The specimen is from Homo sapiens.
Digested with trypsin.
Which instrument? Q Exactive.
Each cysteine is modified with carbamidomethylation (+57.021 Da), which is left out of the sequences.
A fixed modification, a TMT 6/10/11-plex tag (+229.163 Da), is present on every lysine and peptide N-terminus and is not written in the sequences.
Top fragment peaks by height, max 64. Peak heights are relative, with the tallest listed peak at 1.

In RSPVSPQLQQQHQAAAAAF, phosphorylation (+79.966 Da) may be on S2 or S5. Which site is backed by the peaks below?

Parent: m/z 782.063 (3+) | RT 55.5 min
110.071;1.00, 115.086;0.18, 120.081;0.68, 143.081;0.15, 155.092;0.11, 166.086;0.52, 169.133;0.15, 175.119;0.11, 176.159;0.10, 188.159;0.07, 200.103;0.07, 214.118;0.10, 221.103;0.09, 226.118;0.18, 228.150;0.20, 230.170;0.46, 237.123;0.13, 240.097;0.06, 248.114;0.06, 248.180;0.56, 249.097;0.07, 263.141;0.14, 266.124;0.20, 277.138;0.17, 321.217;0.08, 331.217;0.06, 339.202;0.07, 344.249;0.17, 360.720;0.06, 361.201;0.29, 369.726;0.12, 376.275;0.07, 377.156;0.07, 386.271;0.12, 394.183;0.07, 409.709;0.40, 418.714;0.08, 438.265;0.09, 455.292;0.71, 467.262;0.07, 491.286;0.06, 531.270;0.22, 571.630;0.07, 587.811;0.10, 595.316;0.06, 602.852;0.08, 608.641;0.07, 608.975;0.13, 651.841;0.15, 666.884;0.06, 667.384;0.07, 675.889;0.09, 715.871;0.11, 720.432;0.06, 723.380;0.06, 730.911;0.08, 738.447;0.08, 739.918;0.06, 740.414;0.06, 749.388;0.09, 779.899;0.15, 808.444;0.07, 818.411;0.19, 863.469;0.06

With the modification on S2 there is a fit to b2²⁺ at 277.138 and b4 at 749.388; with it on S5 there is not. The modification lies on S2, hence RS(ph)PVSPQLQQQHQAAAAAF.

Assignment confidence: 99%
Peak labels:
110.071	imm H
115.086	int(AA-CO)
120.081	imm F
143.081	int(AA)
166.086	y1
200.103	int(QA)
214.118	int(AAA)
226.118	int(PQ)
228.150	b2-H3PO4²⁺
230.170	intact tag
237.123	y2
266.124	int(QH)
277.138	b2²⁺
339.202	int(PQL)
369.726	b5-H3PO4²⁺
386.271	b1
394.183	int(QQH)
409.709	b5-H2O²⁺
418.714	b5²⁺
455.292	b2-H3PO4
467.262	int(PQLQ)
531.270	b7²⁺
587.811	b8²⁺
595.316	int(PQLQQ)
602.852	b9-H3PO4²⁺
651.841	b9²⁺
666.884	b10-H3PO4²⁺
667.384	b10-H3PO4²⁺ isotope
715.871	b10²⁺
723.380	int(PQLQQQ)
730.911	b11-H3PO4²⁺
738.447	b5-H3PO4
749.388	b4
779.899	b11²⁺
818.411	b5-H2O
863.469	b13-H3PO4²⁺